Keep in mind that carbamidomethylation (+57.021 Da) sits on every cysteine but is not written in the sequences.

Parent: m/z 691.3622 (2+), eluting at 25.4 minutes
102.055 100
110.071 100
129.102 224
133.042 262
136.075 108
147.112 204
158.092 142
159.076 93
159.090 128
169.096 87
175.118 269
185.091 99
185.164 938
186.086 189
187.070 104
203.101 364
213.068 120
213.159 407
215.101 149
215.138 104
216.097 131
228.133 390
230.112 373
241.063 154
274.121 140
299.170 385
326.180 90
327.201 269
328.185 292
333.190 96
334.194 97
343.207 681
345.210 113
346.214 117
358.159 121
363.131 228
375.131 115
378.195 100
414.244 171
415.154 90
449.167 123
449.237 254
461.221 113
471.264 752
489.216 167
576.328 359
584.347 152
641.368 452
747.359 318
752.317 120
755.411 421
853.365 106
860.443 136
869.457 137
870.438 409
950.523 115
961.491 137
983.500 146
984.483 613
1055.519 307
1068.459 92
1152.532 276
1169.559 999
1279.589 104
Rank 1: LVNANDNGLGAPAR (0.99)
PTMs: none
Molecular formula: C57H96N20O20
Calculated monoisotopic mass: 1380.7110 Da
Source protein: Acidic mammalian chitinase-like (LOC116307680, A0A6P8J1N3)
Observed mass: 1380.710 Da
Stretches of unproven order: L1-V2, P12-A13
Peak assignments:
  158.092 y1-NH3
  169.096 int(AP)
  175.118 y1
  185.164 a2
  186.086 int(NA)
  213.159 b2
  228.133 int(GLG)
  299.170 int(GLGA)
  326.180 y3-NH3
  327.201 b3
  343.207 y3
  414.244 y4
  415.154 int(NAND)
  471.264 y5
  584.347 y6
  641.368 y7
  755.411 y8
  870.438 y9
  984.483 y10
  1055.519 y11
  1152.532 y12-NH3
  1169.559 y12

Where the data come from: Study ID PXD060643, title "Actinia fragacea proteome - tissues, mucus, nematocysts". Source species: Actinia fragacea. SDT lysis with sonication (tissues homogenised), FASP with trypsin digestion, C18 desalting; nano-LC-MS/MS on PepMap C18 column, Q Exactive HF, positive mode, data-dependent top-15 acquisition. Cleaved with trypsin. Acquired on Q Exactive HF.